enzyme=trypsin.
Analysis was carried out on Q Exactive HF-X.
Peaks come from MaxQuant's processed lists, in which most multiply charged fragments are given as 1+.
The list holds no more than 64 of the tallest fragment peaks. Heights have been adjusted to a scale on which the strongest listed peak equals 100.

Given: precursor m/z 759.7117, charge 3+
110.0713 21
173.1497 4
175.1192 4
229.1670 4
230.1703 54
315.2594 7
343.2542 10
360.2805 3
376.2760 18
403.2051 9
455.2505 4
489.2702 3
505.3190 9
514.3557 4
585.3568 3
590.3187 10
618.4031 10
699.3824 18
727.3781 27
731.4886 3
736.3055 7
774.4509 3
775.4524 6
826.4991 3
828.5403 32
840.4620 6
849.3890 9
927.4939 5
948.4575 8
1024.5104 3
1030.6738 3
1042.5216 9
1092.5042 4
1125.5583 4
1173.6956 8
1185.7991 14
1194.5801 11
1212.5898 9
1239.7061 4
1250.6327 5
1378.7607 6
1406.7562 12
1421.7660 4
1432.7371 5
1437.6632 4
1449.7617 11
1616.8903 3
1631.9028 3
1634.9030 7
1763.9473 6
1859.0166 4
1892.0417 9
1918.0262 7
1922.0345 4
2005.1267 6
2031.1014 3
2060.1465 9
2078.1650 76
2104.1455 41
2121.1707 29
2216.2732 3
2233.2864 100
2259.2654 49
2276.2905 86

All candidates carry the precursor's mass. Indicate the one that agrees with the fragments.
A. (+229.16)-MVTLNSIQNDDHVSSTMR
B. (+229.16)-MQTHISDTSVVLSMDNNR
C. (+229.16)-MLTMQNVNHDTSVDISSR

B.

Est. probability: 99%
Peak annotations: 175.1192 is y1 | 403.2051 is y3 | 736.3055 is y6 | 849.3890 is y7 | 948.4575 is y8 | 1437.6632 is y13 | 489.2702 is b2 | 590.3187 is b3 | 727.3781 is b4 | 840.4620 is b5 | 927.4939 is b6 | 1042.5216 is b7 | 1024.5104 is b7-H2O | 1125.5583 is b8-H2O | 1212.5898 is b9-H2O | 699.3824 is a4 | 110.0713 is imm. H | 230.1703 is cleaved tag